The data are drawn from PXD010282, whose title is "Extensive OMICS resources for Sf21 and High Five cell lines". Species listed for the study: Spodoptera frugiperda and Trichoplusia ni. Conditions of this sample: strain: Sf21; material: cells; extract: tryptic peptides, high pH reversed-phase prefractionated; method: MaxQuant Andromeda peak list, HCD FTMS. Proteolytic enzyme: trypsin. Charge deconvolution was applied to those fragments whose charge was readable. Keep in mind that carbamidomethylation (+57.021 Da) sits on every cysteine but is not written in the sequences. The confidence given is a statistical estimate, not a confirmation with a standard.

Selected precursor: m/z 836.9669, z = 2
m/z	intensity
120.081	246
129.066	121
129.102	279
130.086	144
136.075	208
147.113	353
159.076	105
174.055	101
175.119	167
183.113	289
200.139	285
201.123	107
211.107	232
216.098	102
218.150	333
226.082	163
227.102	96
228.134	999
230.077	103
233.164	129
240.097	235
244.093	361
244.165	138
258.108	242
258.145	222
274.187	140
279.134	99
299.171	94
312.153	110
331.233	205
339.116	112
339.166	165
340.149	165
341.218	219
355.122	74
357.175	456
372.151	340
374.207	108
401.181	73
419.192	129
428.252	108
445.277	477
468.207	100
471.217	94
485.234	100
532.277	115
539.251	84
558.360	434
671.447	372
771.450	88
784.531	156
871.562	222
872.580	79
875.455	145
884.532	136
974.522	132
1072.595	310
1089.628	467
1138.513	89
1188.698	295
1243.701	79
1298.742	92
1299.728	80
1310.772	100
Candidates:
  INEQVW(diox)SLLLNLAK: probable, 90%
Chemical formula: C76H125N19O23
Precursor mass error: -0.2 ppm
Intensity explained: 72%
Bonds covered: 12 of 13
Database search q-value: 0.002
Neutral mass: 1671.919 Da
Order not shown by the fragments: I1-N2
Fragment ions: y1 at 147.113, y2 at 218.150, y3 at 331.233, y4 at 445.277, y5 at 558.360, y6 at 671.447, y7 at 784.531, y8 at 871.562, y9 at 1089.628, y10 at 1188.698, b2 at 228.134, b3 at 357.175, b4 at 485.234, y1-H2O at 129.102, y1-NH3 at 130.086, y2-NH3 at 201.123, y4-NH3 at 428.252, y9-NH3 at 1072.595, y11-H2O at 1298.742, y11-NH3 at 1299.728, b2-NH3 at 211.107, b3-H2O at 339.166, b3-NH3 at 340.149, b4-NH3 at 468.207, a2 at 200.139, NE-CO internal at 216.098, NE-H2O internal at 226.082, EQ-H2O internal at 240.097, NE internal at 244.093, EQ internal at 258.108, NLA internal at 299.171, LLN internal at 341.218, NEQ internal at 372.151, W(diox)SL-H2O internal at 401.181, W(diox)SL internal at 419.192, NEQV internal at 471.217, W(diox)SLL internal at 532.277